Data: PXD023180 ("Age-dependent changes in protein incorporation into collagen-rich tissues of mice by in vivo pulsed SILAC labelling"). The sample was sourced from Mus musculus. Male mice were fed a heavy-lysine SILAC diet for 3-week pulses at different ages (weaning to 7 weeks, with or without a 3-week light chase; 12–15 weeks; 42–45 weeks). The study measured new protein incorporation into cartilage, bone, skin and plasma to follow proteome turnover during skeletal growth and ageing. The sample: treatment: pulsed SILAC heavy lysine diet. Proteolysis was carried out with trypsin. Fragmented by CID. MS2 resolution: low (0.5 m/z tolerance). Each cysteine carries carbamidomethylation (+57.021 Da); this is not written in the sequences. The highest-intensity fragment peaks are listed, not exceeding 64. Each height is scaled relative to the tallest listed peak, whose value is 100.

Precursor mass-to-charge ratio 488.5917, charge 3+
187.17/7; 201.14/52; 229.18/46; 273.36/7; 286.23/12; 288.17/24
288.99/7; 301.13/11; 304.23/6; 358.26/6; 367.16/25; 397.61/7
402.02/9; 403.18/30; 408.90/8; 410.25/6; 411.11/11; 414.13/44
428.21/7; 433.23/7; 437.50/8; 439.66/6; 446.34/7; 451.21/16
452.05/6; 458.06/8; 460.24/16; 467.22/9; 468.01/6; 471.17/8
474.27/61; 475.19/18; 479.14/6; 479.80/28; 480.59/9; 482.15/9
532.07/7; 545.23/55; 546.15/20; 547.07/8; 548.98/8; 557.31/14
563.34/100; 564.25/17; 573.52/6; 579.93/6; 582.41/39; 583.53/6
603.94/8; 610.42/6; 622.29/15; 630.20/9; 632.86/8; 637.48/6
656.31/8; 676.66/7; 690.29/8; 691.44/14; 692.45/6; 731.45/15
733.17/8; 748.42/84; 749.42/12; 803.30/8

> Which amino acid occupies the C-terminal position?
That is arginine (R).

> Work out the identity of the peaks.
288.17: y_2+
403.18: y_3+
474.27: y_4+
545.23: y_5+
731.45: y_7+
582.41: y_11++
301.13: b_3+
367.16: b_7++
460.24: b_9++
451.21: b_9-H2O++
475.19: y_4+ iso1
546.15: y_5+ iso1

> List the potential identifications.
DGQPHVVSVAADLR, almost certain, 99%

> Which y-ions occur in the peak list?
y2, y3, y4, y5, y7 and y11.

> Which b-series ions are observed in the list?
b3, b7 and b9.

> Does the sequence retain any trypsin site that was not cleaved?
No.

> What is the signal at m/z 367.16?
The annotation at m/z 367.16 is b_7++, which stands for the first 7 residues (DGQPHVV), charge 2+.